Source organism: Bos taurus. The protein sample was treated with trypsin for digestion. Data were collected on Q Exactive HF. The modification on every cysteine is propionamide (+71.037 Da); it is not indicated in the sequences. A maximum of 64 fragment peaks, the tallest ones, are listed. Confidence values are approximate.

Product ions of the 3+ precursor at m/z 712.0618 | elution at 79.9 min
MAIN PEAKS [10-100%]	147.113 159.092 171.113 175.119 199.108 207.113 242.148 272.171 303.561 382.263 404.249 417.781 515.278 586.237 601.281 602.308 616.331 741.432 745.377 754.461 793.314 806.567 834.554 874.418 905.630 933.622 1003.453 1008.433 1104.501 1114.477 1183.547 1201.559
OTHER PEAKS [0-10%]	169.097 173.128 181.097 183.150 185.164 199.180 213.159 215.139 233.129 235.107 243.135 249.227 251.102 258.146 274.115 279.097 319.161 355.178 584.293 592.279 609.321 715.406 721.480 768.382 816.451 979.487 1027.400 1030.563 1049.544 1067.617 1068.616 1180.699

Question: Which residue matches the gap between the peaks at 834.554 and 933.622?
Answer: They sit 99.068 apart, and that matches valine (V) (residue mass 99.068).

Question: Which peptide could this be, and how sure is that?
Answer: LGLRPLLAVPTEEEPDSAVK
Est. probability: 99%
Next best: -

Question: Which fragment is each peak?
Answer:
mz,ion
933.622,b9
834.554,b8
1201.559,y11
601.281,y11(2+)
905.630,a9
616.331,y6
874.418,y8
1003.453,y9
1104.501,y10
147.113,y1
199.108,internal PT
417.781,b8(2+)
171.113,b2
404.249,y4
745.377,y7
586.237,internal PTEEE
1183.547,y11-H2O
382.263,b7(2+)
181.097,internal PT-H2O
592.279,y11-H2O(2+)
258.146,internal SAV

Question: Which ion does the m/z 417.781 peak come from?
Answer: For m/z 417.781, the assignment is b8(2+): the first 8 residues (LGLRPLLA), charge 2+.